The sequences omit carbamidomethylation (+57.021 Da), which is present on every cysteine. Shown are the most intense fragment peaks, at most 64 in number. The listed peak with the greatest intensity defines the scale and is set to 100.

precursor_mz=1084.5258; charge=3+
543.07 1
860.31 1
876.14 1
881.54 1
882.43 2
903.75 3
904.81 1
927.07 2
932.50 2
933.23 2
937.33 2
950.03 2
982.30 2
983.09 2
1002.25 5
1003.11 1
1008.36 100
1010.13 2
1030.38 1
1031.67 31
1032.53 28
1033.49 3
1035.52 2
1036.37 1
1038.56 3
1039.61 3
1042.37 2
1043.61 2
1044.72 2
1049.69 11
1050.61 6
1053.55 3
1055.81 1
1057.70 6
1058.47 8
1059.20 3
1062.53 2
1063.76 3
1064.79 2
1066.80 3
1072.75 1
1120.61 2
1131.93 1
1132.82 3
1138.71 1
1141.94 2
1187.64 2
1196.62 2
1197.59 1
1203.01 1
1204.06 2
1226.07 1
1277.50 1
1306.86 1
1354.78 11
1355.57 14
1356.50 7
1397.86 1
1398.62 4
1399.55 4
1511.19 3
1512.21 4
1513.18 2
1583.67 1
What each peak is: 1354.78 y26(2+), 903.75 y26(3+), 1511.19 y29(2+), 1031.67 y30(3+)
First choice: SAAPESPGYQWLSDGSGVFEIAEASGVRPGTK isolated at M+1
ID confidence: 35%

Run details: Experimental condition: material: liver. The sample was digested using trypsin. The peptide ions were fragmented by CID. The fragment scans are low resolution (about ±0.5 m/z).